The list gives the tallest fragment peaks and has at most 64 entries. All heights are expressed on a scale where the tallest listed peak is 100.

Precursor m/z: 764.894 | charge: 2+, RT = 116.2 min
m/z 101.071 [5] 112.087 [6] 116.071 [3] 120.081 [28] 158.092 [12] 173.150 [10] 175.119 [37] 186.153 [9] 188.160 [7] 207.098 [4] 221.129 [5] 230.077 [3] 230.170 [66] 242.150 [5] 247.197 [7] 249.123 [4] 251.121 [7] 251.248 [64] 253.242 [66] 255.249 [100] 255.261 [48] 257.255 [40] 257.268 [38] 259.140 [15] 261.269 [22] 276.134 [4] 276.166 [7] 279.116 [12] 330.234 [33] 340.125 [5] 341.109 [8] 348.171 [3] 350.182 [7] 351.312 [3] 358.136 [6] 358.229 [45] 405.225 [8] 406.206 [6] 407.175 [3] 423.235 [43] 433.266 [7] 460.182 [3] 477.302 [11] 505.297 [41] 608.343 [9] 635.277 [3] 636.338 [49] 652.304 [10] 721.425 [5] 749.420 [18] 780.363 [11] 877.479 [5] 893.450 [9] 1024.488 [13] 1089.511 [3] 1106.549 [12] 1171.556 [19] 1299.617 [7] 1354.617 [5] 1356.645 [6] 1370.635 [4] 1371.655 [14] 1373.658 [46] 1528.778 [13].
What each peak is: 175.119 -> y1 +R | 276.166 -> y2 +T | 423.235 -> y3 +F | 652.304 -> y6 +GGD | 780.363 -> y7 +Q | 893.450 -> y8 +I | 1024.488 -> y9 +M | 1171.556 -> y10 +F | 358.229 -> b1 +[TMT6plex]-Q | 505.297 -> b2 +F | 636.338 -> b3 +M | 749.420 -> b4 +I | 877.479 -> b5 +Q | 1106.549 -> b8 +GGD | 158.092 -> y1-NH3 | 259.140 -> y2-NH3 | 405.225 -> y3-H2O | 406.206 -> y3-NH3 | 635.277 -> y6-NH3 | 330.234 -> a1 | 477.302 -> a2 | 608.343 -> a3 | 721.425 -> a4 | 1528.778 -> precursor | 230.077 -> int(GGD) | 358.136 -> int(QGGD) | 101.071 -> imm(Q) | 112.087 -> imm(R-NH3) | 120.081 -> imm(F) | 230.170 -> tag ion
ID: [TMT6plex]-QFMIQGGDFTR
Confidence: 99%
Modifications: a TMT 6/10/11-plex tag on the N-terminus | Calculated mass: 1527.7707 Da | Intensity explained: 49% | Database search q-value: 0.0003 | Source protein: Peptidyl-prolyl cis-trans isomerase (A0A3Q2C785) | Organism: Cyprinodon variegatus | Order not fixed by the main ion series: G6-D8

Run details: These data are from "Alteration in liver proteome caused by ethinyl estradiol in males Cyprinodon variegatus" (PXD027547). The sample under study is from Cyprinodon variegatus. Conditions of this sample: run type: fraction series; material: liver; sex: male; TMT mix: 5 ethinyl estradiol 100 ng/L pools and 5 solvent control (DMSO) pools; time: 7 days exposure. Peptides were generated by digestion with trypsin. The mass spectrometer used for acquisition was LTQ Orbitrap Elite.